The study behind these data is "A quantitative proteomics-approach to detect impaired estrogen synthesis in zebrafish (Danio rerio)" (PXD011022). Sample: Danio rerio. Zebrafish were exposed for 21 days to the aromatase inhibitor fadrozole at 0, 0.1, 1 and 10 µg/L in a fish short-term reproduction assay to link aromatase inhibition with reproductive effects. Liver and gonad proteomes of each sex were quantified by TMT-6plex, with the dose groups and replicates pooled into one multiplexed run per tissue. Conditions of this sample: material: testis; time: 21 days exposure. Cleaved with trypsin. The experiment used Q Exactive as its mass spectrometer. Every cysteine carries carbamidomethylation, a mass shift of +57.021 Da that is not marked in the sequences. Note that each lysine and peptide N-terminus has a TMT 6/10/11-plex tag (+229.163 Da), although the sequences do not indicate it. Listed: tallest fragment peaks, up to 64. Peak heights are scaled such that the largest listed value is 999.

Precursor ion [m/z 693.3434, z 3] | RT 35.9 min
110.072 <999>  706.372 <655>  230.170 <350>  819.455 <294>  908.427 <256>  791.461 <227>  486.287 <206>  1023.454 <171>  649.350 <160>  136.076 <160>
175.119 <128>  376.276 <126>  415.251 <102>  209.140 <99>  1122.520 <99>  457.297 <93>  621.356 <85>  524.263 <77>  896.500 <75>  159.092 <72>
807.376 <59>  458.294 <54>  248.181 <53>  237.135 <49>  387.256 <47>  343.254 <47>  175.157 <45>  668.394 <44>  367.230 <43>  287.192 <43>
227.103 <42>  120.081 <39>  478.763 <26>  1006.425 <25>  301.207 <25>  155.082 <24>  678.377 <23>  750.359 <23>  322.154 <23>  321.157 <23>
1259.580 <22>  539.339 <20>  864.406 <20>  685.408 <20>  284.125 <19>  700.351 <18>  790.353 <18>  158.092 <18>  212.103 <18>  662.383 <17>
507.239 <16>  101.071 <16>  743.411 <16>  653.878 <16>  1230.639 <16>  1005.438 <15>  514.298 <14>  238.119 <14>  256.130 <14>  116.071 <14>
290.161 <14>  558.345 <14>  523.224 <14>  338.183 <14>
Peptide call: GQAYGIHVDTGPEWYR, secure, 99%
Molecular formula: C92[13C]4H137N24[15N]O27 | Calculated mass: 2077.0220 Da | Mass error: -6.6 ppm | Matched intensity: 85% | Cleavages seen: 14 of 15 | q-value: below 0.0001 | Order not fixed by the main ion series: P12-E13
Peak annotations:
- 101.071: Q immonium
- 110.072: H immonium
- 136.076: Y immonium
- 155.082: internal GP
- 158.092: y_1-NH3
- 159.092: W immonium
- 175.119: y_1
- 209.140: internal HV-CO
- 227.103: internal PE
- 230.170: tag ion
- 237.135: internal HV
- 238.119: internal TGP-H2O
- 256.130: internal TGP
- 284.125: internal GPE
- 287.192: b_1
- 321.157: y_2-NH3
- 338.183: y_2
- 387.256: a_2
- 415.251: b_2
- 458.294: a_3
- 478.763: b_7(2+)
- 486.287: b_3
- 507.239: y_3-NH3
- 524.263: y_3
- 621.356: a_4
- 649.350: b_4
- 678.377: a_5
- 706.372: b_5
- 750.359: y_5
- 790.353: y_6-NH3
- 791.461: a_6
- 807.376: y_6
- 819.455: b_6
- 908.427: y_7
- 1005.438: y_8-H2O
- 1006.425: y_8-NH3
- 1023.454: y_8
- 1122.520: y_9
- 1259.580: y_10